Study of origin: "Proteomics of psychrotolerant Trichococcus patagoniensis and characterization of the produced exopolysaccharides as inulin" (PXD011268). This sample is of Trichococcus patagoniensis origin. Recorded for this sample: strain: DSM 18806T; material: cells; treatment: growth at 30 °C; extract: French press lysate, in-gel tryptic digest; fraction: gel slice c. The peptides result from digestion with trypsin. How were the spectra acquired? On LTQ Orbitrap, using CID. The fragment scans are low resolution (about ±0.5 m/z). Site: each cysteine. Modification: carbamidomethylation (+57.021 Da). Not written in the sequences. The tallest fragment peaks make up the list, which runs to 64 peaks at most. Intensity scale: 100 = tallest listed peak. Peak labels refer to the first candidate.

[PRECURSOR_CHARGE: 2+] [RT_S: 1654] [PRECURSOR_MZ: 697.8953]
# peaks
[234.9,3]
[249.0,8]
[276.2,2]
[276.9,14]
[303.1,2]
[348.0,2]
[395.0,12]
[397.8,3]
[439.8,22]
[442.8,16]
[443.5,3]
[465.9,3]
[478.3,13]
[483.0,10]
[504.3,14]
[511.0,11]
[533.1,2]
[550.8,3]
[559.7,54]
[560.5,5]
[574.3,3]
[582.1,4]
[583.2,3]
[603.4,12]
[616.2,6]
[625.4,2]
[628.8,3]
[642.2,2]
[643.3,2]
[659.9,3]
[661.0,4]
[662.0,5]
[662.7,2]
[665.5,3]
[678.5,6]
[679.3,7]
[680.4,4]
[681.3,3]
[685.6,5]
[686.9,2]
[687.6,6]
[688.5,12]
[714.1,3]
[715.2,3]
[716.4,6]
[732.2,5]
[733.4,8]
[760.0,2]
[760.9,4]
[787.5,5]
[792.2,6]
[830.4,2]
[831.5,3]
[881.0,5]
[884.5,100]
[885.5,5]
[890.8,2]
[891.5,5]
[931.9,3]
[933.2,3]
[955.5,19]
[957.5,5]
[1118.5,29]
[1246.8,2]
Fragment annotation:
a2: 249.0
b2: 276.9
y2: 303.1
y8(2+): 442.8
y9(2+): 478.3
y4: 504.3
b4: 511.0
y10(2+): 559.7
y5: 603.4
b6: 679.3
b6 M+1: 680.4
prec-H2O(2+): 688.5
y6: 716.4
y7: 787.5
y8: 884.5
y8 M+1: 885.5
b8: 891.5
y9: 955.5
y10: 1118.5
Possible peptides: {"YLYAPALVSNKR": "almost certain"}
PTMs: none
Bond coverage: 8 of 11
Source protein: DNA-binding transcriptional regulator LsrR (DeoR family) (C8U37_11149, A0A2T5IJE7)
Protein positions: 170-181
Protein's organism: Trichococcus patagoniensis
Measured neutral mass: 1393.776 Da